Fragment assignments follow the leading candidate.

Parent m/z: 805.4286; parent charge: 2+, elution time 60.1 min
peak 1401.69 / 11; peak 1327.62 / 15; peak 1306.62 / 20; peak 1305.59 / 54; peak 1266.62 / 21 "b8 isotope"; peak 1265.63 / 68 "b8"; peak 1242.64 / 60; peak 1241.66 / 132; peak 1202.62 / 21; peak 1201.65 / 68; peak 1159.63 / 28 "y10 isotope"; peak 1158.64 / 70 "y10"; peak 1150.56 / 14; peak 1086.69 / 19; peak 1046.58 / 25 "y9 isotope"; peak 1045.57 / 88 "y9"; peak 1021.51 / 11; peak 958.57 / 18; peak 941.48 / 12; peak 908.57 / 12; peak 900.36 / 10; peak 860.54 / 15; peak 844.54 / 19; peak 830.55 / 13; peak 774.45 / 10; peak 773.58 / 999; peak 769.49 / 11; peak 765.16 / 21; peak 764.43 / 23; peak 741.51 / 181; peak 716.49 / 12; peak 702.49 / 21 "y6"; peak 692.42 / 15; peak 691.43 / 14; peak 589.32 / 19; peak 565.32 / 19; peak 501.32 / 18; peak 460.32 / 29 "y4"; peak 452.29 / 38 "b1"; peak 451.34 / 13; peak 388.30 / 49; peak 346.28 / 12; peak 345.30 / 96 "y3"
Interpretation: (+304.21)-M(+15.99)ISQQLEDLGR
Confidence in the match: secure
Modifications: an iTRAQ 8-plex tag on the N-terminus and oxidation on M1; Elemental formula: C60[13C]7H116N19[15N]O23S; Calculated monoisotopic mass: 1608.8448 Da; Matched intensity: 20%

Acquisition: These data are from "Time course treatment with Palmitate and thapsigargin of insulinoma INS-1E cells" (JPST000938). The origin of the sample is Rattus rattus. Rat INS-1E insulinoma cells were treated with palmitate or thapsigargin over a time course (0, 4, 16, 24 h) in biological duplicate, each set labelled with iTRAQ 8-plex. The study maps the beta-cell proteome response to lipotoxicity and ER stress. The sample: material: INS-1E insulinoma cells; strain: INS-1E. Digest: trypsin. Mass spectrometer LTQ Orbitrap Velos, fragmentation CID. Fragment m/z values are accurate only to about 0.5.